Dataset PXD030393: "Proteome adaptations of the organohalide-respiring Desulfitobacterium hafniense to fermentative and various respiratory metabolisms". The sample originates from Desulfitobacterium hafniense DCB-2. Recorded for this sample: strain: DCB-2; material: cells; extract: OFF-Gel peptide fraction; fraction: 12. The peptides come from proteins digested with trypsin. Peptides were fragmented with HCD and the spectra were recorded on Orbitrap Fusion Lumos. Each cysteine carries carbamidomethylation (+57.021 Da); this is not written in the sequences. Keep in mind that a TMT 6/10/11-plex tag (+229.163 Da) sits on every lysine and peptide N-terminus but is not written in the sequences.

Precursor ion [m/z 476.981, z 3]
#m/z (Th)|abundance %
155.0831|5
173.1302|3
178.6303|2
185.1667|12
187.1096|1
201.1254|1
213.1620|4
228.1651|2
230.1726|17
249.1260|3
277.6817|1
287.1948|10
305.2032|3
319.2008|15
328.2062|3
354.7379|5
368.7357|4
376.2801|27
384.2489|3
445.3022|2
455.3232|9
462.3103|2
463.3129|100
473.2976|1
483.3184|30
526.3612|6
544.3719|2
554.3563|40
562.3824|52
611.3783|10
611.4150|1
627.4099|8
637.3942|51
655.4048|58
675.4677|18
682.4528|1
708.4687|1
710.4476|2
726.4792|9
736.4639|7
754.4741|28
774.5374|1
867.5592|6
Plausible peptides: {"GPVATVLVSK": 0.99}
Formula: C60[13C]8H119N13[15N]2O17 | Explained intensity: 89% | Backbone bonds with an ion: 9 of 9 | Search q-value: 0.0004 | Organism: Desulfitobacterium hafniense
Fragment assignments: 173.13 internal TV-CO; 185.17 internal VL-CO; 187.11 internal VS; 201.13 internal TV; 213.16 internal VL; 230.17 whole tag; 287.19 b1+; 376.28 y1+; 384.25 b2+; 445.30 y2-H2O+; 455.32 a3+; 463.31 y2+; 483.32 b3+; 526.36 a4+; 544.37 y3-H2O+; 554.36 b4+; 562.38 y3+; 627.41 a5+; 637.39 b5-H2O+; 655.40 b5+; 675.47 y4+; 726.48 a6+; 736.46 b6-H2O+; 754.47 b6+; 774.54 y5+; 867.56 b7+